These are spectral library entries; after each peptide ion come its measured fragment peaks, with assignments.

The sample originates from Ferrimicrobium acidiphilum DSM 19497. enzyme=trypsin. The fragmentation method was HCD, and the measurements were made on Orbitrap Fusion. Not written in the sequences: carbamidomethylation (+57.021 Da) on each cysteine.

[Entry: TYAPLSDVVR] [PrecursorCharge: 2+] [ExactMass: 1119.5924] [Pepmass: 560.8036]
mz  Int.  ion
136.075  2  imm(Y)
141.102  1  AP-CO internal
169.097  2  AP internal
173.397  5
175.119  1  y1
183.149  3  PL-CO internal
211.144  3  PL internal
237.123  50  a2
265.118  43  b2
336.156  14  b3
373.256  2  y3
384.224  1  y7-H2O++
393.230  45  y7++
428.748  20  y8++
488.281  2  y4
575.315  16  y5
688.399  10  y6
768.439  1
785.451  100  y7
856.488  58  y8
1019.560  1  y9
Match probability: 0.99

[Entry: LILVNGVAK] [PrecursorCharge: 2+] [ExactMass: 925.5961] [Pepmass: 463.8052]
mz  Int.  ion
120.330  5
136.076  6
143.136  5
165.802  6
174.632  7
185.166  9
189.348  6
199.180  76  a2
227.176  20  b2
271.141  10  VNG internal
342.020  9
360.033  9
384.225  9  LVNG internal
409.801  6
488.285  28  y5
587.352  21  y6
594.891  7
700.438  100  y7
813.527  13  y8
Match probability: 0.99

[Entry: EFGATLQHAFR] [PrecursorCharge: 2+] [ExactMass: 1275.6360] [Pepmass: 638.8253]
mz  Int.  ion
120.081  5  imm(F)
121.276  4
173.408  8
249.124  16  a2
259.109  7  b2-H2O
308.430  6
393.224  11  y3
436.745  6  y7++
488.216  10  b5-H2O
500.771  24  y9++
530.283  22  y4
536.350  5
550.925  13
574.307  16  y10++
620.817  9
621.327  5
629.823  100  parent-H2O++
658.346  24  y5
689.366  16
771.429  19  y6
872.479  32  y7
1000.538  31  y9
Match probability: 0.99

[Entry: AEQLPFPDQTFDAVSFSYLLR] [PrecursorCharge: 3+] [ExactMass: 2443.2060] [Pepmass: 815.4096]
mz  Int.  ion
173.404  51
247.165  8
258.208  7
329.147  41  b3
355.072  8
442.230  22  b4
564.354  15  y4
651.382  21  y5
686.350  12  b6
704.294  13  PDQTFD internal
798.453  35  y6
836.263  8
874.390  9
879.938  22  y15++
885.486  100  y7
948.415  17
984.554  23  y8
985.540  11
1002.008  27  y17++
1055.590  27  y9
1072.530  11
1170.610  26  y10
1934.084  12
Match probability: 0.99